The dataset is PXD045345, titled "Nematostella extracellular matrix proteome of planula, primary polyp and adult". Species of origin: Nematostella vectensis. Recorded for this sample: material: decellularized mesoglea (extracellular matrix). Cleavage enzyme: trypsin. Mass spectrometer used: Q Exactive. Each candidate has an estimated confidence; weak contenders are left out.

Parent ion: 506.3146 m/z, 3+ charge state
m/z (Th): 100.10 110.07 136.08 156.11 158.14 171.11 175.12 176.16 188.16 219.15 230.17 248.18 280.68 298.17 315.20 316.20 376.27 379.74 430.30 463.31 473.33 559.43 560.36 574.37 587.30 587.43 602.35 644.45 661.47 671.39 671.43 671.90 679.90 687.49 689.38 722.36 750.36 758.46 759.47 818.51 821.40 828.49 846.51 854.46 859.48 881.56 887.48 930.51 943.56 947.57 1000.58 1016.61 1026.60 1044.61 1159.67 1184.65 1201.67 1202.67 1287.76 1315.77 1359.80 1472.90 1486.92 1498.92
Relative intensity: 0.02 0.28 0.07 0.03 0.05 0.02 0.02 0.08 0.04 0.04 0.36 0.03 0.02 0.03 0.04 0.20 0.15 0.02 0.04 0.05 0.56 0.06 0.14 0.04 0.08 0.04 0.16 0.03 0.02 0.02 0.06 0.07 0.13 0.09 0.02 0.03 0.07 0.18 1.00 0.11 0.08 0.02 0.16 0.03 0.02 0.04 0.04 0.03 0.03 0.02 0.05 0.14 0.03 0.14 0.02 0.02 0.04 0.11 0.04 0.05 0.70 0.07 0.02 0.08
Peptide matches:
1) (tmt)-K(tmt)GDSPTPK(tmt): 0.99
Mods: a TMT 6/10/11-plex tag on the N-terminus, a TMT 6/10/11-plex tag on K1 and a TMT 6/10/11-plex tag on K8
Precursor mass error: -0.6 ppm
Bonds covered: 7 of 7
Species: Nematostella vectensis
Measured neutral mass: 1515.922 Da
Termini: one end was not made by the enzyme
Peak annotations:
y(1) 376.27
y(2) 473.33
y(3) 574.37
y(4) 671.43
y(5) 758.46
y(7) 930.51
b(1) 587.43
b(2) 644.45
b(3) 759.47
b(4) 846.51
b(5) 943.56
b(6) 1044.61
b(4)-H2O 828.49
b(6)-H2O 1026.60
a(1) 559.43
a(4) 818.51
a(6) 1016.61
tag ion 230.17